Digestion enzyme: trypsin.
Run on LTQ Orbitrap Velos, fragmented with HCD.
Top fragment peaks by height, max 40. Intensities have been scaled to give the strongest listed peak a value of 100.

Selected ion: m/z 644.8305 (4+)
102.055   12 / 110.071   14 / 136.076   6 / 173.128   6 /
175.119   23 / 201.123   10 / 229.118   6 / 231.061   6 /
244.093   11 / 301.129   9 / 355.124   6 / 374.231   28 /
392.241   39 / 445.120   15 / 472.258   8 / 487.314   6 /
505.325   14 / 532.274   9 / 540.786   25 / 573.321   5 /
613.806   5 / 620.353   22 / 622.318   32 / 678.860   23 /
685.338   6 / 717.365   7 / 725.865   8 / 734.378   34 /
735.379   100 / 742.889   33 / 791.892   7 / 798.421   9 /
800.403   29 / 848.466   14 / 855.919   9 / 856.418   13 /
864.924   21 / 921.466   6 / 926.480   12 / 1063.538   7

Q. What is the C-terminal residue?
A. Arginine, i.e. R.

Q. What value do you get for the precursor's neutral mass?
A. In daltons, 2575.293, from (m/z − 1.00728) × 4.

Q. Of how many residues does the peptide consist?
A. It has 18 residues.

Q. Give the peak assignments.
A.
y1 175.119
y4 573.321
y7²⁺ 472.258
y8²⁺ 540.786
y9²⁺ 622.318
y10²⁺ 678.860
y11²⁺ 742.889
y12²⁺ 800.403
y13²⁺ 864.924
y14²⁺ 921.466
b1 392.241
b2 505.325
b3 620.353
b4 735.379
b5 848.466
y5-NH3 685.338
y6-NH3 798.421
y7-NH3 926.480
y8-NH3 1063.538
y8-NH3²⁺ 532.274
y9-NH3²⁺ 613.806
y11-NH3²⁺ 734.378
y12-NH3²⁺ 791.892
y13-H2O²⁺ 855.919
y13-NH3²⁺ 856.418
b2-H2O 487.314
b4-H2O 717.365
int(ID-CO) 201.123
int(ID) 229.118
int(DD) 231.061
int(DQ) 244.093
int(YH) 301.129
immonium E 102.055
immonium H 110.071
immonium Y 136.076

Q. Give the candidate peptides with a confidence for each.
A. (+304.21)-SIDDLEDQLYHQLEQNRR
Confidence: confident, 99%